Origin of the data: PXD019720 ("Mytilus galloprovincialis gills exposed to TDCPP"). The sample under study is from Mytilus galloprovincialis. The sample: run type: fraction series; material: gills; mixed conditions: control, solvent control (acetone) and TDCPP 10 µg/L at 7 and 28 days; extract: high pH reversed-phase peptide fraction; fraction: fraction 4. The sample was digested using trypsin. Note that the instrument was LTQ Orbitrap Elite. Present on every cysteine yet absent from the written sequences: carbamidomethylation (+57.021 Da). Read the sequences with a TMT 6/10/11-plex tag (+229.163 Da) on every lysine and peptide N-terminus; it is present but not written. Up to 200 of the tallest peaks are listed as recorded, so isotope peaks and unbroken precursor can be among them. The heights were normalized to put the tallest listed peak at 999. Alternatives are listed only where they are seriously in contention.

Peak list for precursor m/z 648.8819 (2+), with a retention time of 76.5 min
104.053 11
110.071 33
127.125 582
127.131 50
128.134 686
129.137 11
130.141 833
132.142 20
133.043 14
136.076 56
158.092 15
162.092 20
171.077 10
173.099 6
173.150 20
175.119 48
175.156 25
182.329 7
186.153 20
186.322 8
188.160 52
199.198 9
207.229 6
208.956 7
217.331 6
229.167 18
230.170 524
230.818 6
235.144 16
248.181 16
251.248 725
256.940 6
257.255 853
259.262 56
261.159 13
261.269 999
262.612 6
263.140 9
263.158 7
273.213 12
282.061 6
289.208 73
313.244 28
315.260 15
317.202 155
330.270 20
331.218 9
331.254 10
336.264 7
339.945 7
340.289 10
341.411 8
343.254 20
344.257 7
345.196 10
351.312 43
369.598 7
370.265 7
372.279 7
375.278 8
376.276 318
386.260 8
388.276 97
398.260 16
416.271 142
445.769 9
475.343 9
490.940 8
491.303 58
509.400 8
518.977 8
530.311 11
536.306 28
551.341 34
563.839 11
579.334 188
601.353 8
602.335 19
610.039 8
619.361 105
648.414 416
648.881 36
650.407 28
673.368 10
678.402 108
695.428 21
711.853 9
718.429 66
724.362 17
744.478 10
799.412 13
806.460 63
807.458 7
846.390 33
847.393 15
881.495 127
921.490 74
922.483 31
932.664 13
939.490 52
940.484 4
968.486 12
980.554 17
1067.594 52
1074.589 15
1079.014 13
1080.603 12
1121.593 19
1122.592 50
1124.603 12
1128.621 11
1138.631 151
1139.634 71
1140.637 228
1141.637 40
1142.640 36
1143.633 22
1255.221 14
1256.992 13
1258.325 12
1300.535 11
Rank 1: SVYVQDK - almost certain, 99%
Modified residues: only the fixed ones
Molecular formula: C53[13C]8H99N11[15N]2O17
Mass error: +0.1 ppm
Precursor neutral mass: 1295.749 Da
Order taken from the database: none
Assigned peaks:
376.28: y_1
491.30: y_2
619.36: y_3
718.43: y_4
881.50: y_5
980.55: y_6
317.20: b_1
416.27: b_2
579.33: b_3
678.40: b_4
806.46: b_5
921.49: b_6
601.35: y_3-H2O
602.34: y_3-NH3
398.26: b_2-H2O
289.21: a_1
388.28: a_2
551.34: a_3
650.41: a_4
648.88: p++
136.08: immonium Y
230.17: whole tag
127.13: reporter
127.13: reporter
128.13: reporter
129.14: reporter
130.14: reporter
807.46: b_5 13C